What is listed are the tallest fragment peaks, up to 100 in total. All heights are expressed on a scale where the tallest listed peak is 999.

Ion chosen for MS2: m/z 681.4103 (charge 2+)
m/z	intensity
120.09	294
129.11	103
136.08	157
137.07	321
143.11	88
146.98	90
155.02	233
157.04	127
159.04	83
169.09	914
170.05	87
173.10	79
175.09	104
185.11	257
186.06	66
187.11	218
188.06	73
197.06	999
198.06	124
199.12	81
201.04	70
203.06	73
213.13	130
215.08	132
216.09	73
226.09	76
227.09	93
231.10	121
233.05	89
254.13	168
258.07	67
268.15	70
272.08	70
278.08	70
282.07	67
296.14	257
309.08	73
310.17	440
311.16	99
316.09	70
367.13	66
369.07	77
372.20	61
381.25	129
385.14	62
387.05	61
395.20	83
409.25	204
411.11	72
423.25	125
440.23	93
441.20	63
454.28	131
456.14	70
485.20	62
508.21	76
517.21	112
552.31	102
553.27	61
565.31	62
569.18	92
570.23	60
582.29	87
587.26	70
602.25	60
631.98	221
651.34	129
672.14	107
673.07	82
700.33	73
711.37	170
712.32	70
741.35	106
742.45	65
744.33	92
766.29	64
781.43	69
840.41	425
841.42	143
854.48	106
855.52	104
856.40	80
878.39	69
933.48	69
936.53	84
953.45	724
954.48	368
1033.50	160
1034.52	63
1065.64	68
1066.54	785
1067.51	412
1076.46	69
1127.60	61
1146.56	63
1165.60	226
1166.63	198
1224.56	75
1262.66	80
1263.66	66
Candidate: VPVLLEEQSIVK(+8) (confidence 0.99)
PTMs: a heavy SILAC label on K12; Formula: C56[13C]6H108N12[15N]2O19; Theoretical neutral mass: 1360.8057 Da; Precursor error: +0.2 ppm; Intensity explained: 53%; Cleavages seen: 11 of 11; Protein's organism: Homo sapiens; Order not fixed by the main ion series: none
Explained peaks: b2 (197.06), a2 (169.09), y9 (1066.54), y8 (953.45), y7 (840.41), y9 isotope (1067.51), y8 isotope (954.48), y1-H2O (137.07), b3 (296.14), y1 (155.02), y10 (1165.60), y11++ (631.98), b4 (409.25), y10 isotope (1166.63), y6 (711.37), y2 (254.13), y7 isotope (841.42), y4 (454.28), b6 (651.34), a4 (381.25), y5 (582.29), y11 (1262.66), b3-H2O (278.08), a3 (268.15), y6 isotope (712.32), y11 isotope (1263.66), y3 (367.13), y5-NH3 (565.31)

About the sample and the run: The material is from Homo sapiens. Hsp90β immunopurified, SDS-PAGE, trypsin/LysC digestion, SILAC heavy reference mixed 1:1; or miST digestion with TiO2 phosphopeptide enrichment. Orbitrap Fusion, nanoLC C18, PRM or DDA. Measured on Orbitrap Fusion. Fragment tolerance: 0.5 m/z.